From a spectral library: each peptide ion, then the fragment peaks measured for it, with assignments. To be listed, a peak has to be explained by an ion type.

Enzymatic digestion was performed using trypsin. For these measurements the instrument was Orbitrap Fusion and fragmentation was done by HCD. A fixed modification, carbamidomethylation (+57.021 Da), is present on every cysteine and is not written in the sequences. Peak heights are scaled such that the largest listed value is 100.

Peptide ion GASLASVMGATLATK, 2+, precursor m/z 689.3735
129.066 13 (b2)
129.102 74 (y1-18)
130.086 25 (y1-17)
147.112 45 (y1)
198.087 33 (b3-18)
216.098 64 (b3)
240.134 17 (internal ASV-18)
248.160 23 (y2)
254.150 17 (internal ASL-18)
258.145 14 (internal ASV)
272.160 13 (internal ASL)
301.187 19 (y3-18)
311.171 59 (b4-18)
319.197 30 (y3)
329.182 19 (b4)
372.224 16 (a5)
382.208 21 (b5-18)
400.222 12 (b5)
432.281 18 (y4)
469.241 10 (b6-18)
533.329 19 (y5)
604.366 10 (y6)
661.388 66 (y7)
792.428 85 (y8)
891.495 32 (y9)
960.517 9 (y10-18)
978.527 100 (y10)
1031.547 12 (y11-18)
1049.564 79 (y11)
ID confidence: 99%

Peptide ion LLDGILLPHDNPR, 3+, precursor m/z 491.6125
175.119 39 (y1)
199.180 100 (a2)
227.175 28 (b2)
272.172 8 (y2)
284.196 13 (internal GIL)
286.139 45 (internal LDG)
368.179 16 (y6^2)
386.214 9 (y3)
399.223 21 (b4)
481.258 6 (y8^2)
537.801 6 (y9^2)
735.350 71 (y6)
848.432 16 (y7)
961.513 11 (y8)
ID confidence: 99%

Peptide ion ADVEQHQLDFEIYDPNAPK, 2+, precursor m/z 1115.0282
212.102 15 (internal PN)
215.138 4 (internal EI-28)
226.154 9 (y2-18)
242.149 4 (internal QL)
243.133 5 (internal EI)
244.165 50 (y2)
266.124 8 (internal QH)
283.139 19 (internal PNA)
286.140 5 (b3)
315.202 12 (y3)
327.130 6 (internal DPN)
339.164 4 (internal VEQ-18)
357.175 6 (internal VEQ)
415.181 6 (b4)
509.271 12 (y5-17)
526.297 100 (y5)
543.237 5 (b5)
641.325 9 (y6)
652.302 15 (a6)
662.293 4 (b6-18)
680.297 13 (b6)
804.388 10 (y7)
808.356 16 (b7)
917.477 7 (y8)
921.441 13 (b8)
1036.469 15 (b9)
1106.515 7 (parent-17^2)
1165.534 4 (b10-18)
1183.537 6 (b10)
1193.576 7 (y10)
1308.605 8 (y11)
1309.611 11 (y11 isotope)
1312.589 14 (b11)
1421.686 12 (y12)
1425.672 10 (b12)
1426.678 11 (b12 isotope)
1549.756 8 (y13)
1588.742 6 (b13)
1703.751 18 (b14)
ID confidence: 99%

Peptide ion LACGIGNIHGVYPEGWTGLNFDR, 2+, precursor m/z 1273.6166
175.118 54 (y1)
228.133 4 (internal NI)
251.150 4 (internal IH)
285.155 5 (internal IGN)
290.145 7 (y2)
294.155 5 (internal HGV)
331.142 10 (internal CGI)
345.157 7 (b3)
388.163 4 (internal CGIG)
402.179 22 (b4)
422.214 6 (internal GNIH)
437.215 5 (y3)
457.217 6 (internal HGVY)
487.269 15 (a5)
515.263 9 (b5)
551.256 13 (y4)
572.283 6 (b6)
669.301 15 (b7-17)
686.328 16 (b7)
721.360 14 (y6)
771.416 6 (a8)
782.388 10 (b8-17)
799.410 22 (b8)
822.408 11 (y7)
874.411 7 (y15^2)
874.913 9 (y15^2 isotope)
908.472 16 (a9)
919.442 4 (b9-17)
936.469 47 (b9)
965.492 4 (a10)
976.468 4 (b10-17)
993.490 38 (b10)
1008.487 7 (y8)
1016.486 10 (y18^2)
1064.565 19 (a11)
1065.512 26 (y9)
1075.540 8 (b11-17)
1092.557 49 (b11)
1101.531 7 (y20^2)
1181.553 14 (y21^2)
1194.551 4 (y10)
1195.548 6 (y10 isotope)
1227.621 9 (a12)
1238.603 4 (b12-17)
1255.621 42 (b12)
1264.605 9 (parent-18^2)
1265.105 15 (parent-17^2)
1291.603 100 (y11)
1437.638 4 (y12-17)
1454.665 70 (y12)
1481.712 7 (b14)
1482.719 8 (b14 isotope)
1553.736 12 (y13)
1610.755 71 (y14)
1747.814 53 (y15)
1860.902 9 (y16)
ID confidence: 99%

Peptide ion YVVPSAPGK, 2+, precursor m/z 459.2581
129.102 24 (y1-18)
130.086 9 (y1-17)
136.076 74 (imm Y)
147.113 17 (y1)
159.077 3 (internal SA)
169.134 3 (internal VP-28)
185.092 2 (internal PS)
197.129 4 (internal VP)
204.134 4 (y2)
226.119 2 (internal APG)
235.144 100 (a2)
238.119 2 (internal PSA-18)
256.130 3 (internal PSA)
263.139 80 (b2)
278.658 21 (y6^2)
283.177 6 (y3-18)
301.187 54 (y3)
328.193 5 (y7^2)
355.198 3 (y4-17)
362.208 3 (b3)
372.225 9 (y4)
538.302 4 (y6-18)
556.309 72 (y6)
637.365 2 (y7-18)
655.377 36 (y7)
754.444 3 (y8)
ID confidence: 99%

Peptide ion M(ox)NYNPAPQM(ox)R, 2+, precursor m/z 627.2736
136.075 31 (imm Y)
175.118 17 (y1)
198.087 9 (b2-64)
245.058 11 (b2-17)
262.085 58 (b2)
358.181 5 (y6^2)
361.150 9 (b3-64)
408.120 4 (b3-17)
425.148 30 (b3)
483.266 17 (y4-64)
511.197 5 (a4)
522.165 8 (b4-17)
539.190 14 (b4)
547.264 44 (y4)
554.306 5 (y5-64)
618.301 10 (y5)
651.356 53 (y6-64)
715.354 100 (y6)
765.399 22 (y7-64)
829.396 26 (y7)
928.461 11 (y8-64)
992.460 12 (y8)
ID confidence: 99%